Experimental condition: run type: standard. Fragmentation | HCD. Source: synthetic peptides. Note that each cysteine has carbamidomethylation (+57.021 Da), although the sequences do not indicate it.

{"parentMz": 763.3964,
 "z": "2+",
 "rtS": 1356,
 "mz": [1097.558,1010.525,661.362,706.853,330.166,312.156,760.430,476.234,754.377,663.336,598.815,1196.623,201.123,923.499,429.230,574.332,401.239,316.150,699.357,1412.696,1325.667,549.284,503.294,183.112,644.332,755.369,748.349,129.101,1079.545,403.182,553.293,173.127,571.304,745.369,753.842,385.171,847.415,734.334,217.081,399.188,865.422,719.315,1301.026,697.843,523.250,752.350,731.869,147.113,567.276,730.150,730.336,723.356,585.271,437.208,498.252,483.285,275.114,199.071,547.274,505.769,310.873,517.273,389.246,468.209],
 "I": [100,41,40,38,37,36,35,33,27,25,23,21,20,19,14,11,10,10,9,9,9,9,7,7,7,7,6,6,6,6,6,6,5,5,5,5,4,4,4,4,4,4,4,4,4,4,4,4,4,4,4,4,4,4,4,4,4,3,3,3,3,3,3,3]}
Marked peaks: 129.101 (y1-H2O), 147.113 (y1), 173.127 (a2), 183.112 (b2-H2O), 199.071 (internal-SE-H2O), 201.123 (b2), 217.081 (internal-SE), 312.156 (b3-H2O), 316.150 (internal-SEV), 330.166 (b3), 389.246 (y3), 401.239 (a4), 403.182 (internal-SEVS), 429.230 (b4), 498.252 (b5-H2O), 503.294 (y4), 505.769 (y9 2+), 549.284 (y10 2+), 574.332 (y5), 598.815 (y11 2+), 644.332 (y6-NH3), 661.362 (y6), 663.336 (y12 2+), 697.843 (y13-H2O 2+), 706.853 (y13 2+), 748.349 (b7-H2O), 760.430 (y7), 847.415 (b8-H2O), 865.422 (b8), 923.499 (y8), 1010.525 (y9), 1079.545 (y10-H2O), 1097.558 (y10), 1196.623 (y11), 1325.667 (y12), 1412.696 (y13)
Candidate peptides:
1) ISEVSSYVSANNKK	99%
Modified residues: none | Calculated mass: 1524.7784 Da | Precursor mass error: -0.1 ppm | Share of listed intensity explained: 77% | Bonds covered: 12 of 13